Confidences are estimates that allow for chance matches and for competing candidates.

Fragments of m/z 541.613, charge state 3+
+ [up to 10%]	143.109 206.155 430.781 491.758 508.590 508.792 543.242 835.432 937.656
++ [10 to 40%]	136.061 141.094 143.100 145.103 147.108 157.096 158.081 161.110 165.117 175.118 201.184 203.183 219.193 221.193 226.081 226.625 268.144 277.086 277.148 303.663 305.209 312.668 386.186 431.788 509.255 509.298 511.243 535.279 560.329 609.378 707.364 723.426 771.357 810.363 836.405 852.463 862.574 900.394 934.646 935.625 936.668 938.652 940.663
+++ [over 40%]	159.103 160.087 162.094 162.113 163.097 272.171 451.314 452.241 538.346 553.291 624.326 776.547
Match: (itraq8)-M(ox)TAM(ox)ENASK(itraq8)
Reliability: confident
Modifications: an iTRAQ 8-plex tag on the N-terminus, oxidation on M1, oxidation on M4 and an iTRAQ 8-plex tag on K9 | Calculated mass: 1621.8265 Da | Intensity explained: 32% | Bonds covered: 8 of 8 | Precursor neutral mass: 1621.817 Da
Peak identities: 538.346 (y2) | 624.326 (b3) | 451.314 (y1) | 452.241 (b1) | 553.291 (b2) | 609.378 (y3) | 305.209 (intact tag) | 771.357 (b4) | 723.426 (y4) | 560.329 (b3-CH4SO) | 900.394 (b5) | 836.405 (b5-CH4SO) | 535.279 (b2-H2O) | 852.463 (y5) | 707.364 (b4-CH4SO) | 835.432 (y5-NH3)

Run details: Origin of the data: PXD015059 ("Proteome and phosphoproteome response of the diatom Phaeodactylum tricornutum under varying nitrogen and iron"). organism=Phaeodactylum tricornutum. The sample: material: cells; fraction: fraction 4. The instrument was LTQ Orbitrap Velos.